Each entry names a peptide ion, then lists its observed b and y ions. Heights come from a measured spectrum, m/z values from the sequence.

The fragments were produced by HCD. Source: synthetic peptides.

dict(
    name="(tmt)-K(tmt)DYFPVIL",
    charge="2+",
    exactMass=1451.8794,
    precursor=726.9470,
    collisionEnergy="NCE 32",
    mz_values=[245.186,441.307,506.797,555.323,587.428,604.858,661.400,702.455,865.518,1012.587,1208.708],
    intensity_values=[90,50,539,460,10,999,260,50,40,90,30],
    label=["y(2)","y(4)","b(4)(2+)","b(5)(2+)","b(1)","b(6)(2+)","b(7)(2+)","b(2)","b(3)","b(4)","b(6)"]
)

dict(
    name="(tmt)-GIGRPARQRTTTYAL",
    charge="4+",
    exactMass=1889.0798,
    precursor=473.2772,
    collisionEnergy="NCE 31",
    mz_values=[132.102,203.139,307.203,313.201,400.276,407.921,457.297,508.969,535.306,563.323,587.002,639.352,844.481],
    intensity_values=[579,240,250,50,20,20,30,90,10,739,999,160,10],
    label=["y(1)","y(2)","b(4)(2+)","b(7)(3+)","b(2)","b(9)(3+)","b(3)","b(12)(3+)","y(14)(3+)","b(13)(3+)","b(14)(3+)","y(11)(2+)","b(13)(2+)"]
)

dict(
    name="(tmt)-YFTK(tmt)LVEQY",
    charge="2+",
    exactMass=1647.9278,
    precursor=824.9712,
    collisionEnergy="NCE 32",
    mz_values=[182.081,310.140,393.234,439.182,499.807,540.302,556.349,605.884,641.350,670.405,734.434,998.608,1008.593,1109.640,1111.692,1210.760,1256.709,1339.803],
    intensity_values=[30,30,200,20,220,90,509,699,60,999,759,60,70,90,70,80,170,70],
    label=["y(1)","y(2)","b(1)","y(3)","b(4)(2+)","b(2)","b(5)(2+)","b(6)(2+)","b(3)","b(7)(2+)","b(8)(2+)","b(4)","y(6)","y(7)","b(5)","b(6)","y(8)","b(7)"]
)

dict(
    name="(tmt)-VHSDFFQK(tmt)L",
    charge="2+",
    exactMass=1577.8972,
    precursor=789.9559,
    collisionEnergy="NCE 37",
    mz_values=[329.239,466.298,489.360,553.330,617.418,625.840,668.357,724.409,764.487,815.425,911.555,962.493,1026.582,1090.552,1113.614,1250.673],
    intensity_values=[999,440,360,150,220,310,609,250,320,210,490,150,240,130,430,559],
    label=["b(1)","b(2)","y(2)","b(3)","y(3)","y(8)(2+)","b(4)","b(8)(2+)","y(4)","b(5)","y(5)","b(6)","y(6)","b(7)","y(7)","y(8)"]
)

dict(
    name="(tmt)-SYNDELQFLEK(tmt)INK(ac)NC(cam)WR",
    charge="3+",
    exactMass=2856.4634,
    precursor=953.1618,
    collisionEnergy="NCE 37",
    mz_values=[175.119,317.202,361.198,480.266,521.229,594.308,635.272,695.385,709.335,805.377,838.378,889.982,913.490,919.420,951.462,954.012,1010.554,1027.054,1032.504,1075.075,1079.521,1226.589,1342.183,1389.762],
    intensity_values=[460,310,140,170,100,170,180,250,819,100,619,150,330,370,310,999,70,120,200,230,400,150,180,80],
    label=["y(1)","b(1)","y(2)","b(2)","y(3)","b(3)","y(4)","y(8)(2+)","b(4)","y(5)","b(5)","y(11)(2+)","b(11)(2+)","y(6)","b(6)","y(12)(2+)","y(13)(2+)","b(13)(2+)","y(7)","y(14)(2+)","b(7)","b(8)","b(17)(2+)","y(8)"]
)

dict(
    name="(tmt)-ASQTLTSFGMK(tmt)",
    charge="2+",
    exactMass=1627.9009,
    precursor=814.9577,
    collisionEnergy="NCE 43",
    mz_values=[301.207,376.276,388.239,507.316,516.298,564.338,617.346,711.406,730.430,798.438,831.477,899.486,918.509],
    intensity_values=[999,440,859,130,929,260,659,100,250,100,130,50,30],
    label=["b(1)","y(1)","b(2)","y(2)","b(3)","y(3)","b(4)","y(4)","b(5)","y(5)","b(6)","y(6)","b(7)"]
)

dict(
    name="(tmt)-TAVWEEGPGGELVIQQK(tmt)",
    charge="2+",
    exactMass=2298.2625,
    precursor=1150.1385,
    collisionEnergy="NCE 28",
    mz_values=[331.218,376.276,402.255,501.323,504.334,632.393,687.403,745.477,816.445,844.545,945.488,957.629,1002.509,1086.672,1143.693,1156.584,1200.715,1213.605,1297.768,1342.648,1354.789,1455.732,1483.832,1554.800,1612.874,1667.884,1798.954],
    intensity_values=[160,350,350,999,330,559,420,440,599,190,859,220,470,70,140,70,50,60,400,170,689,110,260,160,220,130,130],
    label=["b(1)","y(1)","b(2)","b(3)","y(2)","y(3)","b(4)","y(4)","b(5)","y(5)","b(6)","y(6)","b(7)","y(7)","y(8)","b(9)","y(9)","b(10)","y(10)","b(11)","y(11)","b(12)","y(12)","b(13)","y(13)","b(14)","y(14)"]
)

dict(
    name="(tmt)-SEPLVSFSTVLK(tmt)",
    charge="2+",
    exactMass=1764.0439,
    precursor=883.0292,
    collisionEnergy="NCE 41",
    mz_values=[317.202,376.276,446.245,489.360,543.298,588.428,656.382,689.476,755.450,776.508,842.482,923.576,989.551,1010.608,1076.583,1109.677,1177.630,1222.761,1276.699,1319.814,1389.783],
    intensity_values=[579,699,999,480,340,170,659,130,380,190,230,120,70,250,100,80,70,20,30,100,20],
    label=["b(1)","y(1)","b(2)","y(2)","b(3)","y(3)","b(4)","y(4)","b(5)","y(5)","b(6)","y(6)","b(7)","y(7)","b(8)","y(8)","b(9)","y(9)","b(10)","y(10)","b(11)"]
)

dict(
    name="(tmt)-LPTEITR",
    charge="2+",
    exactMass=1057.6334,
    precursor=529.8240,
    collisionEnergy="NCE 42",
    mz_values=[175.119,276.167,343.254,358.701,389.251,440.307,518.293,541.355,619.341,670.397,716.394,783.481],
    intensity_values=[799,120,979,40,340,40,60,170,90,799,999,130],
    label=["y(1)","y(2)","b(1)","y(6)(2+)","y(3)","b(2)","y(4)","b(3)","y(5)","b(4)","y(6)","b(5)"]
)

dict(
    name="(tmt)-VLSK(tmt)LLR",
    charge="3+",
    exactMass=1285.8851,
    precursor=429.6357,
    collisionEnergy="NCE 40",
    mz_values=[175.119,288.203,329.239,379.776,401.287,423.292,442.323,443.810,479.834,500.352,529.355,758.545,845.577,958.661],
    intensity_values=[969,70,330,20,60,60,190,999,210,310,270,10,90,140],
    label=["y(1)","y(2)","b(1)","y(4)(2+)","y(3)","y(5)(2+)","b(2)","b(4)(2+)","y(6)(2+)","b(5)(2+)","b(3)","y(4)","y(5)","y(6)"]
)